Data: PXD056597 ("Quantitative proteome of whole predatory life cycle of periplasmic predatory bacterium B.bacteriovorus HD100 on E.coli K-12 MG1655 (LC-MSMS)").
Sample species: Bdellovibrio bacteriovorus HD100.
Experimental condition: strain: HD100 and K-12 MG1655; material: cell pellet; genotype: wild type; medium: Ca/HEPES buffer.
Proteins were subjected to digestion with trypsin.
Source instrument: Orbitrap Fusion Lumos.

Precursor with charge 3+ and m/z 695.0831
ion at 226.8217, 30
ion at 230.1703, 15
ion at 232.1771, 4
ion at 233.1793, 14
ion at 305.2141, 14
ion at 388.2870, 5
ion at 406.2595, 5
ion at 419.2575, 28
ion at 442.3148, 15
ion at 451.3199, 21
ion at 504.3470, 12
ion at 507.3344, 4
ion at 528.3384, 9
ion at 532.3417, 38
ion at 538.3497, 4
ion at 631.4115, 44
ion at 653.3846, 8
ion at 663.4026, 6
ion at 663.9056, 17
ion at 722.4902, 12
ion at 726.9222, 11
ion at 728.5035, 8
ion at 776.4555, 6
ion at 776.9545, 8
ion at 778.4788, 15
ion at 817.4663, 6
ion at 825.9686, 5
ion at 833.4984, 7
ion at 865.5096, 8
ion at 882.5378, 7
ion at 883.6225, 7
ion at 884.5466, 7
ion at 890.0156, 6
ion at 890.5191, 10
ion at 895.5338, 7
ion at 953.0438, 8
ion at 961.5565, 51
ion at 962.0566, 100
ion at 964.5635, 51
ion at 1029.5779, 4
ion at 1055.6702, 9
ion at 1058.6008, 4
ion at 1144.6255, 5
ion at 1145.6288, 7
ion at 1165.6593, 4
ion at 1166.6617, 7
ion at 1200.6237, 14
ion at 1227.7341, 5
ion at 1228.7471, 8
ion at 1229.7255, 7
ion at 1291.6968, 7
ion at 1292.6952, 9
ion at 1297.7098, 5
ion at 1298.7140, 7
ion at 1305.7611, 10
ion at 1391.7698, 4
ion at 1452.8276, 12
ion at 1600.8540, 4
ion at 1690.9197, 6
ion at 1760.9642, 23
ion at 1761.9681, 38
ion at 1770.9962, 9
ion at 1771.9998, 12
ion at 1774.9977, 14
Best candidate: [TMTpro]-NLVFSYGDK[TMTpro]K[TMTpro] (prob. 0.99)
Modifications: a TMTpro tag on the N-terminus, a TMTpro tag on K9 and a TMTpro tag on K10
Chemical formula: C78[13C]21H158N16[15N]6O25
Theoretical neutral mass: 2082.2295 Da
Precursor error: -1.0 ppm
Explained intensity: 33%
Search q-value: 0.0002
Protein's organism: Bdellovibrio bacteriovorus
Observed mass: 2082.227 Da
Stretches of unproven order: G7-D8
Assignments: 631.4115: b3, 532.3417: b2, 419.2575: b1, 451.3199: y1, 778.4788: b4, 442.3148: y2++, 1200.6237: b8, 305.2141: whole tag, 504.3470: a2, 1452.8276: y7, 726.9222: y7++, 1305.7611: y6, 1055.6702: y4, 528.3384: y4++, 865.5096: b5, 776.9545: y8++ M+1, 653.3846: y6++, 883.6225: y2, 776.4555: y8++